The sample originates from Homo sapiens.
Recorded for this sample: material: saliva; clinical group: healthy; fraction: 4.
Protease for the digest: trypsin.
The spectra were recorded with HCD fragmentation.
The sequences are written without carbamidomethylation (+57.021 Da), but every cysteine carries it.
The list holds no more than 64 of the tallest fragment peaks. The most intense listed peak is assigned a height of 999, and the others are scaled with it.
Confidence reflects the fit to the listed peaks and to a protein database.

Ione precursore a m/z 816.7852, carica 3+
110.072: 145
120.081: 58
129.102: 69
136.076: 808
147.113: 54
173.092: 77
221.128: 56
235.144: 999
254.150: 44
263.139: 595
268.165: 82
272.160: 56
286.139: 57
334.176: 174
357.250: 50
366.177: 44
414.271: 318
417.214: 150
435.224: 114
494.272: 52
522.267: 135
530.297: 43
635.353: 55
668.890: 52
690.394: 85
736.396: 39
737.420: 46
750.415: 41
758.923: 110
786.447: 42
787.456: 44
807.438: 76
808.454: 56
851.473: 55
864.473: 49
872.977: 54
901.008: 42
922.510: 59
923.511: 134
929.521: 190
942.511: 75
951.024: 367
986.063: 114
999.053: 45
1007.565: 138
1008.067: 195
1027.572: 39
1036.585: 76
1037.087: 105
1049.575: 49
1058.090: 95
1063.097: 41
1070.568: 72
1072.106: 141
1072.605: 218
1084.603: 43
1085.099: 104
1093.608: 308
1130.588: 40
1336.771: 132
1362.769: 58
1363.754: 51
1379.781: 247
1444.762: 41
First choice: YVATLGVEVHPLVFHTN[Deamidated]RGPIK
Assignment confidence: high, 99%
Other candidates: n/a
Formula: C114H178N30O30; Mass error: +0.5 ppm; Residues whose order the peaks leave open: Y1-V2, P11-V13, T16-R18, P20-I21
What each peak is: 110.07 = Imm-H, 120.08 = Imm-F, 129.10 = y1-H2O, 136.08 = Imm-Y, 147.11 = y1, 173.09 = int AT, 235.14 = a2, 254.15 = int VAT-H2O, 263.14 = b2, 268.17 = int GPI, 272.16 = int VAT, 286.14 = int GVE, 334.18 = b3, 357.25 = y3, 366.18 = int EVH, 414.27 = y4, 417.21 = b4-H2O, 435.22 = b4, 530.30 = b5-H2O, 690.39 = y12^2, 750.42 = y13-NH3^2, 758.92 = y13^2, 786.45 = y7, 808.45 = y14^2, 864.47 = y15-NH3^2, 872.98 = y15^2, 922.51 = y16^2, 923.51 = y8, 942.51 = y17-NH3^2, 951.02 = y17^2, 999.05 = y18-NH3^2, 1007.57 = y18^2, 1008.07 = y18^2 13C, 1049.58 = y19-NH3^2, 1058.09 = y19^2, 1070.57 = y9, 1084.60 = y20-H2O^2, 1085.10 = y20-NH3^2, 1093.61 = y20^2, 1379.78 = y12